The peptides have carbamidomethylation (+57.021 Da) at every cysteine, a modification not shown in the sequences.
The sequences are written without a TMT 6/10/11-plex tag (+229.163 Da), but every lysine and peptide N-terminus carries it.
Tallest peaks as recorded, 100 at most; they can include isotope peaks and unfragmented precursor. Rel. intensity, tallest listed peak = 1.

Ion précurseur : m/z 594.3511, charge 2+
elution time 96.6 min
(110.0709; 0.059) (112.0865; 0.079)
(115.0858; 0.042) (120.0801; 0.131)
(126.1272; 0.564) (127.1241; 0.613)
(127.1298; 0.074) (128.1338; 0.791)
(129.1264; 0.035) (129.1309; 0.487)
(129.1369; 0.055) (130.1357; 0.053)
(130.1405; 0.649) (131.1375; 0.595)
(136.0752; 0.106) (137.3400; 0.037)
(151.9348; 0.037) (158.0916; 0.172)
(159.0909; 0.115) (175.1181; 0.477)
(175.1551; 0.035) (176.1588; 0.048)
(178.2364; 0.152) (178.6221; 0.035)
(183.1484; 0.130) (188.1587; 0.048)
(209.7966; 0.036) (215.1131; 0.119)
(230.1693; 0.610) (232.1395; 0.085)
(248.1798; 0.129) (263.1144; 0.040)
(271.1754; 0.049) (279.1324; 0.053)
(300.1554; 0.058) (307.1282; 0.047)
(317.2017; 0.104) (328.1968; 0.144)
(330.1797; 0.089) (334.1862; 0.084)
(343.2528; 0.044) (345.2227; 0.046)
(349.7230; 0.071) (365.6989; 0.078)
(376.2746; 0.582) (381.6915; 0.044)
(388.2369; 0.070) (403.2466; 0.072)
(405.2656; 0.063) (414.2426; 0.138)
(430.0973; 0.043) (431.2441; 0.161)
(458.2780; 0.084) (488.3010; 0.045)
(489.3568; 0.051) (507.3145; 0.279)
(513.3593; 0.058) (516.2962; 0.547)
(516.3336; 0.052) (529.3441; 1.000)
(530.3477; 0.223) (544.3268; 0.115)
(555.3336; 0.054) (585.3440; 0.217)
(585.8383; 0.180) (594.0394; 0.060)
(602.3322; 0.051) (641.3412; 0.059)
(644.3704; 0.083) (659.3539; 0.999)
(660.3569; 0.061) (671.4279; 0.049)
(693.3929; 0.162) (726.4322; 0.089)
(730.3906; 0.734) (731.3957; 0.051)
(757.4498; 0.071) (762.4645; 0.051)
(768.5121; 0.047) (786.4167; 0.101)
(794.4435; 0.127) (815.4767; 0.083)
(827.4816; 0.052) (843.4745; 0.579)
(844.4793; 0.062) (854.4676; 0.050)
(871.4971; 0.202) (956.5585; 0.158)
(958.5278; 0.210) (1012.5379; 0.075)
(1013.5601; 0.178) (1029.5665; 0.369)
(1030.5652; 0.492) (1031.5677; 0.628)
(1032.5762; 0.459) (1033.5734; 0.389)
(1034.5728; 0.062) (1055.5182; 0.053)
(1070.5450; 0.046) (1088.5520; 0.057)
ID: SNIDALLGR (99%)
Modified residues: only the fixed ones; Elemental formula: C48[13C]4H91N14[15N]O16; Calculated mass: 1186.6873 Da; Matched intensity: 59%; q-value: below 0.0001; Protein: RRM domain-containing protein (RALY, A0ABI8A8Z7); Neutral mass: 1186.688 Da; Order not fixed by the main ion series: none
Peak labels:
112.0865  imm(R-NH3)
126.1272  reporter
127.1241  reporter
127.1298  reporter
128.1338  reporter
129.1264  reporter
129.1309  reporter
129.1369  reporter
130.1357  reporter
130.1405  reporter
131.1375  reporter
158.0916  y1-NH3
175.1181  y1
215.1131  y2-NH3
230.1693  tag ion
232.1395  y2
300.1554  IDA internal
317.2017  b1
328.1968  y3-NH3
345.2227  y3
403.2466  a2
431.2441  b2
516.3336  a3
529.3441  y5
530.3477  y5 iso1
544.3268  b3
585.3440  prec-H2O²⁺
585.8383  prec-NH3²⁺
641.3412  b4-H2O
644.3704  y6
659.3539  b4
660.3569  b4 iso1
730.3906  b5
731.3957  b5 iso1
757.4498  y7
815.4767  a6
843.4745  b6
844.4793  b6 iso1
854.4676  y8-NH3
871.4971  y8
956.5585  b7

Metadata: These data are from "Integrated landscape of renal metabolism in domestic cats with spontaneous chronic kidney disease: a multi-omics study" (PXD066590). Biological source: Felis catus. Conditions of this sample: material: kidney cortex. For digestion, trypsin was used. MS used: Orbitrap Fusion Lumos.